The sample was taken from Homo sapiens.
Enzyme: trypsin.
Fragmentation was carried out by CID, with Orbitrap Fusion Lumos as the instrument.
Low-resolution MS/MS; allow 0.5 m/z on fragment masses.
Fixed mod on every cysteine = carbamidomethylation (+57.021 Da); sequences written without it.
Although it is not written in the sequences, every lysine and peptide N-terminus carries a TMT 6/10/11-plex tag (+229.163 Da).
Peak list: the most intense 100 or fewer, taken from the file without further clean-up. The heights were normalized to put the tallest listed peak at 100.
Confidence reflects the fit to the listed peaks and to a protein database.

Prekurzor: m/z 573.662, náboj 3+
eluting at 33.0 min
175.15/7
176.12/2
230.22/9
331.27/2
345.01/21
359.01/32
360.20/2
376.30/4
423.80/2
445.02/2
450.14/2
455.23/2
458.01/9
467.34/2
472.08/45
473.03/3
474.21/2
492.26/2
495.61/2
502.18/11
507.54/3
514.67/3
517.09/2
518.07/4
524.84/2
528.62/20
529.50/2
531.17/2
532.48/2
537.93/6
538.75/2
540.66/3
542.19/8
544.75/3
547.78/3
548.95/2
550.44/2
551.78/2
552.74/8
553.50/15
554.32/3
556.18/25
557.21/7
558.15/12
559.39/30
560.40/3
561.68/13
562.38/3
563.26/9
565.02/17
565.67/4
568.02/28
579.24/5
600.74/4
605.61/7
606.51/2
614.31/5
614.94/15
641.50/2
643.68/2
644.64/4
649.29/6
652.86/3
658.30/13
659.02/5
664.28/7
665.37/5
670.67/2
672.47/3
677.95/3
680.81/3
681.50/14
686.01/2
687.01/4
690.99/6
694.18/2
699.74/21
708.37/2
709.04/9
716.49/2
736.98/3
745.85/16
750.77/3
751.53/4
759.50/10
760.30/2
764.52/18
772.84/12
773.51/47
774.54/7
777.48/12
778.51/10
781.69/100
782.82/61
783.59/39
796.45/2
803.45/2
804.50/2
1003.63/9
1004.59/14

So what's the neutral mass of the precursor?
1717.964 Da; that is (m/z − 1.00728) times 3.

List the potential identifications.
EKPELTASTER
How sure: 0.99

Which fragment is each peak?
- 175.15: y1
- 331.27: a1
- 359.01: b2 2+ or b1
- 472.08: b4 2+
- 492.26: y4
- 502.18: y9 2+
- 528.62: b5 2+
- 563.26: y5
- 568.02: parent-H2O 3+
- 658.30: b8 2+
- 664.28: y6
- 716.49: b2
- 772.84: b10 2+
- 777.48: y7
- 1003.63: y9

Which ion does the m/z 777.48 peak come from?
m/z 777.48 represents y7, namely the last 7 residues (LTASTER), charge 1+.

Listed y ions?
y1, y4, y5, y6, y7 and y9.

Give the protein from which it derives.
Breast cancer type 1 susceptibility protein (BRCA1, P38398), residues 1635 to 1645.

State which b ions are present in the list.
b2, b4, b5, b8 and b10.